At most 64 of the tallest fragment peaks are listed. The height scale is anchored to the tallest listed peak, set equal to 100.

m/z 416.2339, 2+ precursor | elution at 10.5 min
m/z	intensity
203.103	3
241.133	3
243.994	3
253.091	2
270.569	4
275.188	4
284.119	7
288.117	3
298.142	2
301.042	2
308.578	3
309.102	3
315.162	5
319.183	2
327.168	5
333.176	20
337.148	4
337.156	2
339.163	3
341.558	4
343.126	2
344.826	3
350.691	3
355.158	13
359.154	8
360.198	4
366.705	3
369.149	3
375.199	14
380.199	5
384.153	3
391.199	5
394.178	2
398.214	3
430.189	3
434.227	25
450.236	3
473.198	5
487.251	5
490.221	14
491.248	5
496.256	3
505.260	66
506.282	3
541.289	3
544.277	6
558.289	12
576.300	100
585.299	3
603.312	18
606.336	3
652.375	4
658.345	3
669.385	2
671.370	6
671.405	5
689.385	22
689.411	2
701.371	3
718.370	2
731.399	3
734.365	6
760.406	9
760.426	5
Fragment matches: 333.176 y3 | 434.227 y4 | 505.260 y5 | 576.300 y6 | 689.385 y7 | 760.426 y8 | 315.162 y3-H2O | 487.251 y5-H2O | 558.289 y6-H2O | 671.370 y7-H2O | 359.154 int ATEG
Putative peptide: AALAATEGK
Conf.: very high, 99%
Mods: none | Bonds covered: 6 of 8 | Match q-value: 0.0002 | Protein: Elongation factor Ts (tsf, Q57CX8) | Location: 24-32 | Taxon: Brucella abortus | Precursor neutral mass: 830.453 Da

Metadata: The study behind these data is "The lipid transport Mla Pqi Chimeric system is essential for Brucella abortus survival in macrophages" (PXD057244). Sampled organism(s): Brucella abortus. Conditions of this sample: material: cell lysate; extract: Strep-tag affinity pull-down of MpcA (MagStrep XT beads). Proteins were subjected to digestion with trypsin. Instrument | timsTOF Pro.